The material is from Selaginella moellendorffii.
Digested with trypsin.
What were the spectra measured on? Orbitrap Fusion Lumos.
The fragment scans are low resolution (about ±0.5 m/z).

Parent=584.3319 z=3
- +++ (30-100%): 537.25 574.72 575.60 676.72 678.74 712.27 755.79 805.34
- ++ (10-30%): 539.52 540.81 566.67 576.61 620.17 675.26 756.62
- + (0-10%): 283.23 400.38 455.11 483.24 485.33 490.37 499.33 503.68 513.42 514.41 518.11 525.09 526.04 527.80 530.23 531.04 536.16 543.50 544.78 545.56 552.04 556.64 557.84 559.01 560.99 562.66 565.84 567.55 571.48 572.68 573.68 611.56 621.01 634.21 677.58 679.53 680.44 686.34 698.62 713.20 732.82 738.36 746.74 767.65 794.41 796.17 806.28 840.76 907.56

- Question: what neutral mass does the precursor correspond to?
  1749.974 Da, where the mass equals 3 times (m/z − 1.00728).

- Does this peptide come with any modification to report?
  No, none to report.

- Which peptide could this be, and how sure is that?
  AAVSALSTAGHNKPSLVK
P(correct): 0.99

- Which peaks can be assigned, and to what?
  y15++ 755.79
y16++ 805.34
y16+++ 537.25
y13++ 676.72
y14++ 712.27
y12++ 620.17
b12++ 540.81
b6+ 513.42
y5+ 543.50

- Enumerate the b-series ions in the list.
  b6 and b12.